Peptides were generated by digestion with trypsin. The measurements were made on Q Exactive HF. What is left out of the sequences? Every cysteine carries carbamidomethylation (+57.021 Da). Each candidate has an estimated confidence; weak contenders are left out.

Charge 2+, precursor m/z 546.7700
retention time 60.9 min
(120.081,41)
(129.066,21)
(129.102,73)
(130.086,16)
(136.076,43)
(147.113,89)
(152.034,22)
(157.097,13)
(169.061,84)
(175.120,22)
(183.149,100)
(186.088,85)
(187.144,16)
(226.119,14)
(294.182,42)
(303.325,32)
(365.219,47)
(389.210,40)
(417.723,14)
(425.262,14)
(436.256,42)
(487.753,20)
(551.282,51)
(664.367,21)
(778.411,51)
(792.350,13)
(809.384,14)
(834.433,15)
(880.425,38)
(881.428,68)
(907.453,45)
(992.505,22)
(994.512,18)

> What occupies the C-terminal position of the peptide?
Lysine (K).

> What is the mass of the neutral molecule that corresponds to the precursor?
1091.525 Da = 2 × (m/z − 1.00728).

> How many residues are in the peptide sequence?
Its length is 10 residues.

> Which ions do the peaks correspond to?
147.113 -> y1; 294.182 -> y2; 365.219 -> y3; 436.256 -> y4; 551.282 -> y5; 664.367 -> y6; 778.411 -> y7; 907.453 -> y8; 186.088 -> b2; 129.102 -> y1-H2O; 130.086 -> y1-NH3; 169.061 -> b2-NH3; 120.081 -> imm(F)

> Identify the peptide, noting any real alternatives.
{"GQENIN[Deamidated]AAFK": 0.99}

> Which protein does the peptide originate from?
Large ribosomal subunit protein bL25 (rplY, B9LA47, Nautilia profundicola), residues 32 to 41.

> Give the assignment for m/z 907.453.
The signal at m/z 907.453 is annotated y8: the last 8 residues (ENINAAFK), charge 1+.

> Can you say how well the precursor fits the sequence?
Error +0.6 ppm vs. calculated m/z 546.7696.